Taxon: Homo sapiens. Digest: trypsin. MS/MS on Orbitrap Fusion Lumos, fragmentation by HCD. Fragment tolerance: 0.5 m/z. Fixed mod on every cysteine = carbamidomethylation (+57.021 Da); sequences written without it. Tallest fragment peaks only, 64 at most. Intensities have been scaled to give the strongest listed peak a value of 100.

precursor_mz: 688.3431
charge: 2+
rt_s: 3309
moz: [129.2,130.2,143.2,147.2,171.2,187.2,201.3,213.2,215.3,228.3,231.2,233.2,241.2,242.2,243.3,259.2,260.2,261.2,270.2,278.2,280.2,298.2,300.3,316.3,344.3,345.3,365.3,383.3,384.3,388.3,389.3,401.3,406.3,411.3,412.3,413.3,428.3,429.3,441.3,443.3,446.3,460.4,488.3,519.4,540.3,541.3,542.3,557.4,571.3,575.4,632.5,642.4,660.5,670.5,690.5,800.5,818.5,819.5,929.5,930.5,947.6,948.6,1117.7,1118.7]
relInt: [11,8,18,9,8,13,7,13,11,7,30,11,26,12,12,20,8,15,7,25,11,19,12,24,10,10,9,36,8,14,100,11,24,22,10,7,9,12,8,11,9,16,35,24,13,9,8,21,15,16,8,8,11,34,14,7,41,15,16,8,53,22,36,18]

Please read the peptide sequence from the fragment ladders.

The precursor has m/z 688.3431 and charge 2+, which gives a neutral mass of 1374.672 Da.

We read the y series from the C-terminus, starting from water plus a proton (19.018):
y1 147.2: +128.2 = K/Q
y2 278.2: +131.0 = M
y3 406.3: +128.1 = K/Q
y4 519.4: +113.1 = L/I
y5 632.5: +113.1 = L/I
y? 818.5: +186.0 = maybe W, or A + D, or E + G, or S + V; order not shown
y? 947.6: +129.1 = E
y? 1117.7: +170.1 = maybe A + V, or G + L/I; order not shown
Remainder from the last y ion to MH+: 258.0 = tentatively E + E

The b series is read from the N-terminus and starts from a proton (1.007):
b2 259.2: +258.2 = tentatively E + E
b3 316.3: +57.1 = G
b4 429.3: +113.0 = L/I

These singly charged ions give only part of the sequence: [258.2]GLE[186.0]LL(K/Q)M(K/Q). Read L as L or I.

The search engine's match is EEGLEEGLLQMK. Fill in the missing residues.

258.2 Da is EE, whose residues add up to 258.085.
186.0 Da is EG, whose residues add up to 186.064.
Its calculated mass is 1374.670 Da, and the precursor gives 1374.672.

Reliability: 99%
Fragment annotation:
129.2 y1-H2O
147.2 y1
231.2 a2
241.2 b2-H2O
259.2 b2
261.2 y2-NH3
278.2 y2
298.2 b3-H2O
316.3 b3
345.3 y6++
388.3 y3-H2O
389.3 y3-NH3
401.3 a4
406.3 y3
411.3 b4-H2O
429.3 b4
519.4 y4
540.3 b5-H2O
632.5 y5
800.5 y7-H2O
818.5 y7
819.5 y7 iso1
947.6 y8
948.6 y8 iso1
1117.7 y10
1118.7 y10 iso1